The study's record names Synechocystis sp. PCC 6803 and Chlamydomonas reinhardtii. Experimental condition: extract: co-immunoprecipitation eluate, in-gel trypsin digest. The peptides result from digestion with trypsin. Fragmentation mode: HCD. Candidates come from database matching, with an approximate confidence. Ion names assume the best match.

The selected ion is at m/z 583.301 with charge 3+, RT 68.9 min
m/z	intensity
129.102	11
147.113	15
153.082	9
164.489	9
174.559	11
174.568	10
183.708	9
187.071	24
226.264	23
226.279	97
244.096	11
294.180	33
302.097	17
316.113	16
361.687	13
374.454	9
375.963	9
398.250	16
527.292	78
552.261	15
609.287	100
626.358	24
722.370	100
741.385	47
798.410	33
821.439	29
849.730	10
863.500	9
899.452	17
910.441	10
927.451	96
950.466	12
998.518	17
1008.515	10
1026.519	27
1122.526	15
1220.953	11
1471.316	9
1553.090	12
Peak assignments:
- 147.113: y1
- 294.180: y2
- 552.261: y4
- 609.287: y5
- 722.370: y6
- 361.687: y6(2+)
- 821.439: y7
- 1122.526: y10
- 398.250: b4
- 527.292: b5
- 626.358: b6
- 741.385: b7
- 798.410: b8
- 927.451: b9
- 1026.519: b10
- 129.102: y1-18
- 1008.515: b10-18
- 899.452: a9
- 998.518: a10
- 187.071: internal GE
- 302.097: internal DGE
- 316.113: internal GEE
First choice: RVAAEVDGEVLGEEFK (0.99)
Mods: none; Matched intensity: 74%; Cleavages seen: 11 of 15; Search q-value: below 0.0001; From protein: 40S ribosomal protein S6 (CHLRE_09g400650v5, A8J1G8); Location: 31-46; Stretches of unproven order: R1-A4